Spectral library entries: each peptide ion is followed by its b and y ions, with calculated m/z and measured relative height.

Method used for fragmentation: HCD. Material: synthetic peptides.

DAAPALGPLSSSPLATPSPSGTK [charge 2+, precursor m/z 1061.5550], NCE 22
(187.071, 1) "b2+" | (258.108, 1) "b3+" | (426.198, 7) "b5+" | (489.267, 4) "y5+" | (539.282, 22) "b6+" | (576.299, 1) "y6+" | (596.304, 13) "b7+" | (673.352, 21) "y7+"
(763.907, 4) "y16++" | (774.399, 13) "y8+" | (792.417, 11) "y17++" | (806.441, 4) "b9+" | (845.436, 5) "y9+" | (848.959, 14) "y18++" | (893.473, 6) "b10+" | (933.004, 100) "y20++"
(968.523, 19) "y21++" | (980.505, 4) "b11+" | (1055.573, 11) "y11+" | (1067.537, 6) "b12+" | (1142.605, 6) "y12+" | (1229.637, 10) "y13+" | (1277.674, 3) "b14+" | (1316.669, 8) "y14+"
(1348.711, 7) "b15+" | (1449.758, 11) "b16+" | (1526.806, 18) "y16+" | (1583.828, 28) "y17+" | (1633.843, 1) "b18+" | (1696.912, 3) "y18+"

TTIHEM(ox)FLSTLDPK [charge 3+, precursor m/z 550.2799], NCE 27
(147.113, 4) "y1+" | (203.103, 9) "b2+" | (244.166, 100) "y2+" | (287.166, 1) "y5++" | (291.648, 1) "b5++" | (330.682, 2) "y6++" | (359.193, 4) "y3+" | (365.165, 8) "b6++"
(438.700, 13) "b7++" | (453.246, 2) "b4+" | (472.277, 7) "y4+" | (495.242, 8) "b8++" | (538.758, 5) "b9++" | (573.324, 16) "y5+" | (582.288, 3) "b5+" | (589.282, 1) "b10++"
(660.356, 94) "y6+" | (667.326, 7) "y11++" | (703.337, 1) "b12++" | (723.869, 18) "y12++" | (729.324, 19) "b6+" | (773.440, 9) "y7+" | (774.392, 7) "y13++" | (876.392, 48) "b7+"
(920.509, 3) "y8+" | (989.476, 10) "b8+" | (1067.544, 1) "y9+" | (1076.508, 2) "b9+" | (1177.556, 1) "b10+" | (1196.587, 2) "y10+"

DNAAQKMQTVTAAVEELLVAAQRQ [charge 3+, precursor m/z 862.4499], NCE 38
(147.076, 88) "y1+" | (230.077, 31) "b2+" | (301.114, 38) "b3+" | (303.178, 21) "y2+" | (372.151, 18) "b4+" | (431.236, 23) "y3+" | (494.729, 10) "b9++" | (500.210, 12) "b5+"
(502.273, 61) "y4+" | (573.310, 100) "y5+" | (594.788, 18) "b11++" | (630.306, 13) "b12++" | (665.825, 28) "b13++" | (672.379, 99) "y6+" | (715.359, 11) "b14++" | (759.345, 15) "b7+"
(785.463, 66) "y7+" | (887.404, 13) "b8+" | (898.547, 32) "y8+" | (988.452, 6) "b9+" | (1027.589, 20) "y9+" | (1087.520, 9) "b10+" | (1156.632, 33) "y10+" | (1255.700, 16) "y11+"
(1330.642, 6) "b13+"

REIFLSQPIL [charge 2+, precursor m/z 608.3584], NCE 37
(132.102, 2) "y1+" | (245.186, 7) "y2+" | (286.151, 2) "b2+" | (330.197, 4) "b5++" | (342.239, 17) "y3+" | (373.713, 3) "b6++" | (399.235, 9) "b3+" | (437.743, 1) "b7++"
(486.269, 3) "b8++" | (546.303, 40) "b4+" | (659.388, 31) "b5+" | (746.420, 24) "b6+" | (817.482, 1) "y7+" | (874.478, 100) "b7+" | (971.531, 1) "b8+" | (1084.615, 1) "b9+"

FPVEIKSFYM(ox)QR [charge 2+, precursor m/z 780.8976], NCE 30
(175.119, 37) "y1+" | (245.128, 52) "b2+" | (344.197, 16) "b3+" | (473.239, 70) "b4+" | (586.324, 41) "b5+" | (658.837, 14) "y10++" | (707.363, 100) "y11++" | (714.419, 17) "b6+"
(847.377, 73) "y6+" | (975.472, 92) "y7+" | (1088.556, 53) "y8+" | (1217.598, 36) "y9+" | (1316.667, 14) "y10+"

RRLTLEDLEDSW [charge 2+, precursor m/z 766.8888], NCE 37
(205.097, 15) "y1+" | (292.129, 12) "y2+" | (313.210, 2) "b2+" | (385.238, 13) "b6++" | (407.156, 1) "y3+" | (426.294, 1) "b3+" | (442.751, 100) "b7++" | (499.293, 6) "b8++"
(563.814, 17) "b9++" | (621.328, 84) "b10++" | (649.283, 1) "y5+" | (664.844, 7) "b11++" | (769.468, 3) "b6+" | (884.495, 5) "b7+" | (1126.621, 1) "b9+" | (1241.648, 1) "b10+"

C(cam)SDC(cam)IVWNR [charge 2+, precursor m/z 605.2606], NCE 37
(175.119, 82) "y1+" | (248.070, 30) "b2+" | (289.162, 32) "y2+" | (363.097, 54) "b3+" | (475.241, 86) "y3+" | (574.310, 100) "y4+" | (687.394, 35) "y5+" | (847.424, 63) "y6+"
(962.451, 62) "y7+" | (1049.483, 31) "y8+"

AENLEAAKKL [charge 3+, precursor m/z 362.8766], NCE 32
(132.102, 27) "y1+" | (201.087, 62) "b2+" | (260.197, 100) "y2+" | (265.687, 7) "y5++" | (315.130, 34) "b3+" | (386.750, 15) "y7++" | (388.292, 49) "y3+" | (428.214, 9) "b4+"
(443.771, 42) "y8++" | (459.329, 30) "y4+" | (530.366, 65) "y5+" | (659.409, 63) "y6+" | (772.493, 11) "y7+"

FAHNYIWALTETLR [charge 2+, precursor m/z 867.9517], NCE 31
(175.119, 17) "y1+" | (219.113, 2) "b2+" | (288.203, 3) "y2+" | (356.172, 57) "b3+" | (389.251, 12) "y3+" | (470.215, 26) "b4+" | (518.293, 5) "y4+" | (619.341, 17) "y5+"
(633.278, 33) "b5+" | (732.425, 20) "y6+" | (746.362, 15) "b6+" | (758.899, 27) "y12++" | (794.418, 2) "y13++" | (803.462, 42) "y7+" | (932.441, 3) "b7+" | (989.541, 100) "y8+"
(1003.478, 4) "b8+" | (1102.625, 51) "y9+" | (1116.562, 1) "b9+" | (1265.689, 44) "y10+" | (1346.653, 1) "b11+" | (1379.732, 56) "y11+" | (1516.791, 3) "y12+"

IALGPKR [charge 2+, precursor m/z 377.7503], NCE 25
(175.119, 8) "y1+" | (185.128, 49) "b2+" | (229.148, 7) "y4++" | (285.690, 83) "y5++" | (298.213, 4) "b3+" | (303.214, 1) "y2+" | (321.208, 89) "y6++" | (355.234, 2) "b4+"
(400.267, 16) "y3+" | (457.288, 66) "y4+" | (570.372, 100) "y5+" | (641.409, 49) "y6+"

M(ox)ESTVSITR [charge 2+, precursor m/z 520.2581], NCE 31
(175.119, 12) "y1+" | (276.167, 13) "y2+" | (277.085, 38) "b2+" | (364.117, 9) "b3+" | (389.251, 9) "y3+" | (465.165, 2) "b4+" | (476.283, 60) "y4+" | (575.351, 32) "y5+"
(676.399, 44) "y6+" | (763.431, 100) "y7+" | (892.473, 19) "y8+"

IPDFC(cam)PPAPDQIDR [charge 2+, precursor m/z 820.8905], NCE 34
(175.119, 17) "y1+" | (211.144, 4) "b2+" | (290.146, 1) "y2+" | (326.171, 13) "b3+" | (403.230, 1) "y3+" | (456.233, 5) "y8++" | (473.239, 5) "b4+" | (504.759, 26) "y9++"
(531.289, 25) "y4+" | (633.270, 3) "b5+" | (646.315, 1) "y5+" | (743.368, 21) "y6+" | (764.348, 1) "y13++" | (814.405, 9) "y7+" | (898.413, 1) "b8+" | (911.458, 35) "y8+"
(1008.511, 100) "y9+" | (1168.542, 17) "y10+" | (1315.610, 7) "y11+" | (1430.637, 9) "y12+" | (1527.690, 3) "y13+"

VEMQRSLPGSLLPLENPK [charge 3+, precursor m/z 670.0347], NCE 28
(147.113, 3) "y1+" | (229.118, 7) "b2+" | (244.129, 1) "y4++" | (244.166, 4) "y2+" | (349.198, 20) "y6++" | (358.208, 4) "y3+" | (360.159, 1) "b3+" | (405.740, 3) "y7++"
(471.247, 1) "b8++" | (487.251, 5) "y4+" | (499.758, 2) "b9++" | (543.274, 12) "b10++" | (582.835, 8) "y11++" | (599.816, 7) "b11++" | (600.335, 8) "y5+" | (644.318, 1) "b5+"
(656.358, 2) "b12++" | (697.388, 100) "y6+" | (704.884, 2) "b13++" | (731.350, 3) "b6+" | (810.472, 13) "y7+" | (824.973, 2) "y15++" | (844.435, 27) "b7+" | (882.969, 1) "b16++"
(890.493, 10) "y16++" | (923.556, 3) "y8+" | (931.496, 1) "b17++" | (941.487, 1) "b8+" | (955.014, 4) "y17++" | (998.509, 2) "b9+" | (1010.588, 2) "y9+" | (1085.541, 9) "b10+"
(1164.662, 5) "y11+" | (1198.625, 16) "b11+" | (1311.709, 7) "b12+"